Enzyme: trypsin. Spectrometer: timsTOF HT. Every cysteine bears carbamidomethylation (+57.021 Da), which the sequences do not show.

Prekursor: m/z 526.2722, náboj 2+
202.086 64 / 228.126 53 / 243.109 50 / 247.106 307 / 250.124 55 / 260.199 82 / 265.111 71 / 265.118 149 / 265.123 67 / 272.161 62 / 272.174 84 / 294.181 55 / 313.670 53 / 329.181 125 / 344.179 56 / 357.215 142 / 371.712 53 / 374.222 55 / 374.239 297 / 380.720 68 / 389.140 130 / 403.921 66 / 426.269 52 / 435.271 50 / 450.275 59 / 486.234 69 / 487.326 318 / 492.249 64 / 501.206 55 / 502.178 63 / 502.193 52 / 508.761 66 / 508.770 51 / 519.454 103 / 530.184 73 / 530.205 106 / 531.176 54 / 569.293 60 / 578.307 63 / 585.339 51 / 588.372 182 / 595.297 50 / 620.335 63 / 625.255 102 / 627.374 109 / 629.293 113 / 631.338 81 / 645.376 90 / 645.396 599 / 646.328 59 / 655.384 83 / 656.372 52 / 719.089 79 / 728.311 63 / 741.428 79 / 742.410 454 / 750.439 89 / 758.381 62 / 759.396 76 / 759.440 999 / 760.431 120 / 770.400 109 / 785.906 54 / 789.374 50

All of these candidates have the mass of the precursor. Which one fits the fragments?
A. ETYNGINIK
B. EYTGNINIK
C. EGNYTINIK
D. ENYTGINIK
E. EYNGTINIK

It's E: EYNGTINIK. Looking at matched b and y ions, we get 3 for A, 4 for B, 4 for C, 4 for D and 6 for E.

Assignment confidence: secure
What each peak is: 260.199 (y2+); 265.118 (a2+); 272.161 (internal GTI); 329.181 (internal TIN); 357.215 (y3-NH3+); 371.712 (y7-NH3++); 374.239 (y3+); 487.326 (y4+); 588.372 (y5+); 645.396 (y6+); 741.428 (y7-H2O+); 742.410 (y7-NH3+); 759.440 (y7+)